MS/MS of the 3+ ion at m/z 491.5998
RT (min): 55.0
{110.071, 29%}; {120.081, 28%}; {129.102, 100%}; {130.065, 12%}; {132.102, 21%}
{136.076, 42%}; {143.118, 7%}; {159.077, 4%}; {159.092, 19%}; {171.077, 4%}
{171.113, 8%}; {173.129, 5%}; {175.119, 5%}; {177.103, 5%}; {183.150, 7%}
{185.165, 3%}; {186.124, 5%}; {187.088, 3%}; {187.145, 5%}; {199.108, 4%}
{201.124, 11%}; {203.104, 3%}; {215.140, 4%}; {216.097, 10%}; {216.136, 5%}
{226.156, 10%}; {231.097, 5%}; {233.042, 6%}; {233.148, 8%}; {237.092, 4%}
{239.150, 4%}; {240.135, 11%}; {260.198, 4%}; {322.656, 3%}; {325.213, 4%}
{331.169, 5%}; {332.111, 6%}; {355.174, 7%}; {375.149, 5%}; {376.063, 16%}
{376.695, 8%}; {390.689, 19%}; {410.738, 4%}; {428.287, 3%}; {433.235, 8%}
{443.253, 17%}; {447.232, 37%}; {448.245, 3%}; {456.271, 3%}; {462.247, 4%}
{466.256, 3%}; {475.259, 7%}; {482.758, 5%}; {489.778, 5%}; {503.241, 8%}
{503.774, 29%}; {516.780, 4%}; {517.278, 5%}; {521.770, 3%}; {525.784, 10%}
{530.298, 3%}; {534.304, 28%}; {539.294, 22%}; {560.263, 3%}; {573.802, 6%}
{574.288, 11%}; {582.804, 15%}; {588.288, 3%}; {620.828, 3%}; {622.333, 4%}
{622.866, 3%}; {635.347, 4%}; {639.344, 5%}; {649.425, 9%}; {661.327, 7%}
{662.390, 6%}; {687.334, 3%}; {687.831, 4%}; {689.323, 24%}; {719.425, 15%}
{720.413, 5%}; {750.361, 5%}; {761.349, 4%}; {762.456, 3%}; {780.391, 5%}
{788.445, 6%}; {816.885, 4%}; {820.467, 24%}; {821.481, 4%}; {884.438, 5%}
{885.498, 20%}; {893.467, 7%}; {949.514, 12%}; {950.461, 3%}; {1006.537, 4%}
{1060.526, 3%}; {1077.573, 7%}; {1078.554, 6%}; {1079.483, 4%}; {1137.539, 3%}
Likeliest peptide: GQTREHALLAYTL (firm)
Formula: C65H105N19O20; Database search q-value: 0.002; Order taken from the database: G1-H6
Peak labels: Imm-H (110.071), y1 (132.102), Imm-Y (136.076), y2-H2O (215.140), y2 (233.148), b6++ (355.174), b7++ (390.689), b8++ (447.232), b9++ (503.774), b10-H2O++ (530.298), b10++ (539.294), b11++ (620.828), y11-H2O++ (635.347), b8 (893.467), b9 (1006.537), b10 (1077.573)

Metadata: Organisms in this study: Escherichia coli and Homo sapiens. The study asks whether proteasome-derived peptides act as antimicrobial defense peptides and how proteasome composition changes during bacterial infection. A549 lung epithelial cells were infected with Salmonella enterica for 1 or 4 hours in triplicate and analysed by whole-cell shotgun proteomics, peptidomics of proteasome-derived peptides (MAPP) and proteasome pull-down proteomics. Recorded for this sample: strain: A549; material: cells. Protease: none. For these measurements the instrument was Orbitrap Exploris 480 and fragmentation was done by HCD.